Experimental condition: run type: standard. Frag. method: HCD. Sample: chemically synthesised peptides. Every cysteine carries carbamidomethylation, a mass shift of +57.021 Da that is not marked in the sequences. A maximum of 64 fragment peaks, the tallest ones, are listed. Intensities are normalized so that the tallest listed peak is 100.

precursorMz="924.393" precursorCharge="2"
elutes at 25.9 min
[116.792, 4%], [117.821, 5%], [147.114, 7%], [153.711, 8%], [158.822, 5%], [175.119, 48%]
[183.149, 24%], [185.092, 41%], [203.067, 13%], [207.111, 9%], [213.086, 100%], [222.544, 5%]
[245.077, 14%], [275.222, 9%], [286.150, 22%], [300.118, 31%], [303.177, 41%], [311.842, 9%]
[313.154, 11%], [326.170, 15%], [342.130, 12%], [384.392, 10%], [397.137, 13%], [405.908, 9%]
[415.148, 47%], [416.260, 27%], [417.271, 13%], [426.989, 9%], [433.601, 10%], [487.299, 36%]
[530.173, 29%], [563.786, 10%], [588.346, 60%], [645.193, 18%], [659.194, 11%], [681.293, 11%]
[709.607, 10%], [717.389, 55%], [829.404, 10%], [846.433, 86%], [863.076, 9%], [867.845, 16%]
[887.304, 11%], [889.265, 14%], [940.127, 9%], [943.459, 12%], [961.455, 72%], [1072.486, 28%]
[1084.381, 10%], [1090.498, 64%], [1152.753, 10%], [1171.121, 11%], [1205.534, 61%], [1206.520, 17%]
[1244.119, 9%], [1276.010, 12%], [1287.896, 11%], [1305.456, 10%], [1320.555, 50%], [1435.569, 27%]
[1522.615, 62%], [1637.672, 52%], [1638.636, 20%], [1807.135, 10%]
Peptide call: LPDSDDDEDEETAIQR
Estimated probability: 99%
Modified residues: none; Chemical formula: C73H114N20O36; Matched intensity: 72%; Backbone bonds with an ion: 14 of 15; Order not shown by the fragments: P2-D3
Interpreted peaks:
- y1, 175.119
- a2, 183.149
- PD-CO internal, 185.092
- DS internal, 203.067
- PD internal, 213.086
- DE internal, 245.077
- y2-NH3, 286.150
- PDS internal, 300.118
- y2, 303.177
- b3, 326.170
- PDSD internal, 415.148
- y3, 416.260
- y4, 487.299
- PDSDD internal, 530.173
- y5, 588.346
- y6, 717.389
- y7-NH3, 829.404
- y7, 846.433
- y15++, 867.845
- y8-H2O, 943.459
- y8, 961.455
- y9-H2O, 1072.486
- y9, 1090.498
- y10, 1205.534
- y11, 1320.555
- y12, 1435.569
- y13, 1522.615